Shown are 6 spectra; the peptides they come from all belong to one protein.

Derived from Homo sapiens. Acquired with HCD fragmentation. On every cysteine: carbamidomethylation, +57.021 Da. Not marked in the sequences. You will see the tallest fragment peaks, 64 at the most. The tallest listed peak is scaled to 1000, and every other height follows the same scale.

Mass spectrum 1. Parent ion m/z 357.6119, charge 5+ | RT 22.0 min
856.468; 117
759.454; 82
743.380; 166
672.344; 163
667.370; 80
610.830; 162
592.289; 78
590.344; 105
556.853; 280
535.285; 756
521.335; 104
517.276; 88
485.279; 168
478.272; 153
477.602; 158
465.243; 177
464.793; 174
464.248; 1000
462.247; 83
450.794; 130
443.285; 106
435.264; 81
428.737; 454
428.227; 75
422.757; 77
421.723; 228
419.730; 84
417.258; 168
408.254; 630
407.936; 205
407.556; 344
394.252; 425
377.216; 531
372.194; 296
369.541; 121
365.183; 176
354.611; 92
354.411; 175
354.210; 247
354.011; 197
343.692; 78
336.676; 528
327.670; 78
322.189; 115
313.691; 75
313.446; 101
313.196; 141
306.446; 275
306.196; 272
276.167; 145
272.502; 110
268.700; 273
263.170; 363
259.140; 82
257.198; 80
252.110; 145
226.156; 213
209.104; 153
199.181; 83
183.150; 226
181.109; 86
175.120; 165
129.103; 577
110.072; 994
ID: PKKPIGGHILAHASTTR
Est. probability: 0.99
Assignments: y4+ (464.248), Imm-H (110.072), y5+ (535.285), b8++ (408.254), y3+ (377.216), y6++ (336.676), y8++ (428.737), y12+++ (407.556), y7++ (372.194), b11++ (556.853), precursor-NH3^5 (354.210), b2+ (226.156), precursor-H2O^5 (354.011), precursor-NH3^5 iso1 (354.411), b9++ (464.793), b12+++ (417.258), y9++ (485.279), y7+ (743.380), y1+ (175.120), y6+ (672.344), y12++ (610.830), y14+++ (477.602), internal AH (209.104), internal GGH (252.110), y2+ (276.167), y10+++ (369.541), y8+ (856.468), internal LAH (322.189), b8+++ (272.502), b10++ (521.335), precursor-NH3^5 iso2 (354.611), y5-H2O+ (517.276), internal AH-CO (181.109), y8-H2O++ (419.730), internal PIGGH (462.247), y2-NH3+ (259.140), internal KK (257.198), y13++ (667.370), y6-H2O++ (327.670)

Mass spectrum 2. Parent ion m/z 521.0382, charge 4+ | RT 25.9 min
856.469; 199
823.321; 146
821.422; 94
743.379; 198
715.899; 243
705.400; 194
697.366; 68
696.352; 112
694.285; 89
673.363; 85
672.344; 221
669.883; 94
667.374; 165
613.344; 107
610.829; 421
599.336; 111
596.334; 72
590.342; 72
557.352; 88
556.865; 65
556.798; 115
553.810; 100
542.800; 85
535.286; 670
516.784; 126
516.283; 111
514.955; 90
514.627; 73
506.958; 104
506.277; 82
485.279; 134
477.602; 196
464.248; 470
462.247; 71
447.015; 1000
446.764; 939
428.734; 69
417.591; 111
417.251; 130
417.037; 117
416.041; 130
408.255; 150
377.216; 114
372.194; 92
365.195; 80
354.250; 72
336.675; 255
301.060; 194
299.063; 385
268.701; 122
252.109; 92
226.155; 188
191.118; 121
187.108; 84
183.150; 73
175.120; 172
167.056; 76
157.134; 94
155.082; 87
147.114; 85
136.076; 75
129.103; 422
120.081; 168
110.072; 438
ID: (pyro)-QADPKKPIGGHILAHASTTR
Est. probability: 0.99
Assignments: y17++++ iso1 (447.015), y17++++ (446.764), y5+ (535.286), y4+ (464.248), Imm-H (110.072), y12++ (610.829), y6++ (336.675), y14++ (715.899), y6+ (672.344), y8+ (856.469), y7+ (743.379), y14+++ (477.602), b14++ (705.400), internal PK (226.155), y1+ (175.120), y13++ (667.374), y9++ (485.279), precursor-NH3++++ (516.784), b11++ (556.798), y3+ (377.216), b12++ (613.344), y10++ (553.810), b13++ (669.883), y7++ (372.194), internal GGH (252.109), a2+ (155.082), internal IGGH (365.195), internal PKK (354.250), internal PIGGH (462.247), y8++ (428.734)

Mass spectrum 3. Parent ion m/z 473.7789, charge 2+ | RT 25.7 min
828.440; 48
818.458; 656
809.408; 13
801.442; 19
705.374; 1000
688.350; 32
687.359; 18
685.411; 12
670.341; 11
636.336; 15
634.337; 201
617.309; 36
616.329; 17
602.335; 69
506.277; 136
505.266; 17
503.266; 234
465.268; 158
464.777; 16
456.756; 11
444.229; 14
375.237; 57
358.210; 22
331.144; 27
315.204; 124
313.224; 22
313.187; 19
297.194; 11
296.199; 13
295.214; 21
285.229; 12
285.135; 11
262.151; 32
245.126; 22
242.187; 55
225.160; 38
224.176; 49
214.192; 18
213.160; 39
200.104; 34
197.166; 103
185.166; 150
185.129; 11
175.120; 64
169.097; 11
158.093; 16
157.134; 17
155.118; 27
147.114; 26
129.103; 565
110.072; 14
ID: KLAQMLSR
Est. probability: 0.99
Assignments: y6+ (705.374), y7+ (818.458), y5+ (634.337), precursor-NH3++ (465.268), y4+ (506.277), y1+ (175.120), y3+ (375.237), b2+ (242.187), b2-H2O+ (224.176), b2-NH3+ (225.160), y5-NH3+ (617.309), internal AQ (200.104), y2+ (262.151), y6-NH3+ (688.350), internal AQM (331.144), b3+ (313.224), y3-NH3+ (358.210), y2-NH3+ (245.126), b3-H2O+ (295.214), internal LAQ (313.187), a2+ (214.192), y6-H2O+ (687.359), internal LA-CO (157.134), y5-H2O+ (616.329), y1-NH3+ (158.093), precursor-H2O++ (464.777), internal LAQM (444.229), b3-NH3+ (296.199), b6+ (685.411), a3+ (285.229), internal LA (185.129)

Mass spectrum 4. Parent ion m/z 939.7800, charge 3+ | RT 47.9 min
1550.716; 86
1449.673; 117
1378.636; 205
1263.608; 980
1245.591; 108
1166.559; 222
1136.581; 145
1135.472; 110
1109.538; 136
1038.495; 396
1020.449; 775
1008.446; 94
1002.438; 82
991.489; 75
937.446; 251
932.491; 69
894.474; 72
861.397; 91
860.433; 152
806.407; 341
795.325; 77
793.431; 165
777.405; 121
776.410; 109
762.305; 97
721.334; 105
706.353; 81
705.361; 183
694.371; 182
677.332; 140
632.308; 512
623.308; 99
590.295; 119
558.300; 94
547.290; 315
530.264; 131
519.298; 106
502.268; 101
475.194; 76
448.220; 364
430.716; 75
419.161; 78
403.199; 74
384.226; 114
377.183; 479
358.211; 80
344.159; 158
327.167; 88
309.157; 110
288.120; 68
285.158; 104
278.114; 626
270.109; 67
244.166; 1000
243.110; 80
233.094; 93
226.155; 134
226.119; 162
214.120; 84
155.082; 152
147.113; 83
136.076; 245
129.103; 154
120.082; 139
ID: YNVAVFVTNQMTADPGATMTFQADPK
Est. probability: 0.99
Assignments: y2+ (244.166), y12+ (1263.608), b2+ (278.114), y12++ (632.308), b3+ (377.183), y9+ (1038.495), b4+ (448.220), y7+ (806.407), b5+ (547.290), y8+ (937.446), Imm-Y (136.076), y11+ (1166.559), y13+ (1378.636), y6+ (705.361), b7+ (793.431), internal PGA (226.119), internal TNQ (344.159), y1-H2O+ (129.103), internal PG (155.082), b10+ (1136.581), b6-NH3+ (677.332), Imm-F (120.082), y10+ (1109.538), y2-H2O+ (226.155), b5-NH3+ (530.264), y14+ (1449.673), internal NVAV (384.226), y12-H2O+ (1245.591), a5+ (519.298), internal NVA (285.158), y12-H2O++ (623.308), internal PGAT (327.167), y15+ (1550.716), internal NV (214.120), y1+ (147.113), internal NQ (243.110), internal MTAD (419.161), b9-NH3+ (991.489), b8+ (894.474), internal TAD (288.120), internal DPG (270.109)

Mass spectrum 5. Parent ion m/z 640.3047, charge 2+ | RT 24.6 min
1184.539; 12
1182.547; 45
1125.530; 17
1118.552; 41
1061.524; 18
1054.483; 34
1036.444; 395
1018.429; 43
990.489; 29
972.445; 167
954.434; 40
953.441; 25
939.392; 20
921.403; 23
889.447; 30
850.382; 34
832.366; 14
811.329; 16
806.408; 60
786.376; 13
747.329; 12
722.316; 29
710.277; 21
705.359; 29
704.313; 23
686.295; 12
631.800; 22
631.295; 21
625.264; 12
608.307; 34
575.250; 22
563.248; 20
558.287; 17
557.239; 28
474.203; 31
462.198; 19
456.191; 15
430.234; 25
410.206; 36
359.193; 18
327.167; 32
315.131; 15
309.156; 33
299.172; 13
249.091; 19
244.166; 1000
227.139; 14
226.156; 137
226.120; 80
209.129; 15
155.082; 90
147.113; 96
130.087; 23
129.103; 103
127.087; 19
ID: PGATM(ox)TFQADPK
Est. probability: 0.99
Assignments: y2+ (244.166), b10+ (1036.444), b10-CH4SO+ (972.445), y2-H2O+ (226.156), y1-H2O+ (129.103), y1+ (147.113), b2+ (155.082), b3+ (226.120), y7+ (806.408), y11+ (1182.547), b10-H2O+ (1018.429), y11-CH4SO+ (1118.552), b5-CH4SO+ (410.206), b8+ (850.382), precursor-CH4SO++ (608.307), y9+ (1054.483), b4-H2O+ (309.156), b4+ (327.167), b5+ (474.203), y8-CH4SO+ (889.447), y6+ (705.359), b7+ (722.316), y9-CH4SO+ (990.489), b6-H2O+ (557.239), y8+ (953.441), y4+ (430.234), b7-H2O+ (704.313), y1-NH3+ (130.087), b6+ (575.250), precursor-H2O++ iso1 (631.800), precursor-H2O++ (631.295), a2+ (127.087), internal TM(ox) (249.091), internal FQAD (462.198), y3+ (359.193), y10-CH4SO+ (1061.524), y5+ (558.287), y10+ (1125.530), b5-H2O+ (456.191), internal QAD (315.131), b8-H2O+ (832.366), y2-NH3+ (227.139), a4+ (299.172), b8-CH4SO+ (786.376)

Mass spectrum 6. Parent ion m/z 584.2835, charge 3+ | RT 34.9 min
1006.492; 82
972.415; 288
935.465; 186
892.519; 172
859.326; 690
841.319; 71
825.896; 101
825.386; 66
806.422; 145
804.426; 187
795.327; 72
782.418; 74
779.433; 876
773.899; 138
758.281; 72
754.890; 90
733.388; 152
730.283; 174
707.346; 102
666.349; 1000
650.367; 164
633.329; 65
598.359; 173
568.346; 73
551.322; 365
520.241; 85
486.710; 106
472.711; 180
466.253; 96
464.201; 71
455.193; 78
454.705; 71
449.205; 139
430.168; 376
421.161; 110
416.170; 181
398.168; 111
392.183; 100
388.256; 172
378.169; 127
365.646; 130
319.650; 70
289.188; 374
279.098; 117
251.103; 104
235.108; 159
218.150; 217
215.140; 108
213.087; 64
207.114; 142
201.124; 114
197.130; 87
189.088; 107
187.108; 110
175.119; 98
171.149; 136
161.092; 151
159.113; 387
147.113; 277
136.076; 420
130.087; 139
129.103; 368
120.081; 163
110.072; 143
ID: TSEHQM(ox)ELLDYVAAK
Est. probability: 0.99
Assignments: y6+ (666.349), y7+ (779.433), b7+ (859.326), Imm-Y (136.076), b7++ (430.168), y3+ (289.188), y1-H2O+ (129.103), y5+ (551.322), b8+ (972.415), y1+ (147.113), y2+ (218.150), b6+ (730.283), y4+ (388.256), y8+ (892.519), a2+ (161.092), Imm-H (110.072), y1-NH3+ (130.087), internal DYVA (449.205), b6++ (365.646), internal DYV (378.169), internal DY (279.098), y2-NH3+ (201.124), b7-H2O++ (421.161), b2+ (189.088), b8++ (486.710), internal DY-CO (251.103), internal LDY (392.183), b4+ (455.193), b7-CH4SO+ (795.327), b7-H2O+ (841.319)

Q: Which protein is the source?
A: Meiotic recombination protein DMC1/LIM15 homolog (DMC1, Q14565).

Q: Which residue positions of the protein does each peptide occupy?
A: TSEHQMELLDYVAAK (195-209), KLAQMLSR (245-252), YNVAVFVTNQMTADPGATMTFQADPK (260-285), PGATMTFQADPK (274-285), QADPKKPIGGHILAHASTTR (281-300), PKKPIGGHILAHASTTR (284-300).

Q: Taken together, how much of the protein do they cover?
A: 19% coverage, from 64 of 340 residues.